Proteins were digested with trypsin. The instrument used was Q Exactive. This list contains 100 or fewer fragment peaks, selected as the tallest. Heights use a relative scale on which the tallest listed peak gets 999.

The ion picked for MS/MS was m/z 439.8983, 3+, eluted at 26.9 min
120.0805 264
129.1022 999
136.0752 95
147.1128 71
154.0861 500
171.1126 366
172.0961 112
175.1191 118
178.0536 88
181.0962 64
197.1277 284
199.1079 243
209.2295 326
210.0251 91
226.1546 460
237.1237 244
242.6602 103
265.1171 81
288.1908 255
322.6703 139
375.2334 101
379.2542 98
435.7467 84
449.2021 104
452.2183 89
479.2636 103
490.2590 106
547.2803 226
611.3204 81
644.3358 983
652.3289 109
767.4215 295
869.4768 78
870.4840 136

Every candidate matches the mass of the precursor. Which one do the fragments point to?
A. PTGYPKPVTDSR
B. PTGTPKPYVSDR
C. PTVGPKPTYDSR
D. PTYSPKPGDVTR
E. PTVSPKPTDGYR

(D)
Ion types: b and y; matched: 4 for A, 2 for B, 2 for C, 9 for D and 2 for E.

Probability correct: 0.99
Annotated peaks:
175.1191,y1
375.2334,y3
490.2590,y4
547.2803,y5
644.3358,y6
322.6703,y6 2+
869.4768,y8
199.1079,b2
449.2021,b4
237.1237,y4-NH3 2+
181.0962,b2-H2O
171.1126,a2
136.0752,Imm-Y